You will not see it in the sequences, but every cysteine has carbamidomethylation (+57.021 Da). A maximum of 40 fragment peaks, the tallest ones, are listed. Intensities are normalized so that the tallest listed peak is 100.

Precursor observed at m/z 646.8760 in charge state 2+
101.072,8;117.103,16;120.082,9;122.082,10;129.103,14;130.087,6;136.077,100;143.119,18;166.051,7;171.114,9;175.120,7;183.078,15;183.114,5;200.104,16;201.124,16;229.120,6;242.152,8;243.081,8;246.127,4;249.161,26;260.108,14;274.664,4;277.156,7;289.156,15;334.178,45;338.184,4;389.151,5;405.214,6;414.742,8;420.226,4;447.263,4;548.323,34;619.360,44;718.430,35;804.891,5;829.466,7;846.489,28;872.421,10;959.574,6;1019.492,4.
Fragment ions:
- 175.120: y1
- 338.184: y2
- 548.323: y4
- 242.152: b3
- 101.072: a2
- 405.214: int(FGSL)
- 120.082: immonium F
- 136.077: immonium Y
Suggested sequence: AGIVFGSLPIYR
Confidence in the match: strong
Close rivals: -
Mods: none
Monoisotopic mass: 1291.7289 Da
Bonds covered: 4 of 11
Residues whose order the peaks leave open: A1-I3, V4-L8, P9-I10

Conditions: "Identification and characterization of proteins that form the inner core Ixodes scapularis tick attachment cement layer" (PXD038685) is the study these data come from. The study covers Ixodes scapularis and Oryctolagus cuniculus. Sample conditions: extract: urea protein extract, trypsin digest. Digestion protease: trypsin. Spectra were acquired on Q Exactive HF.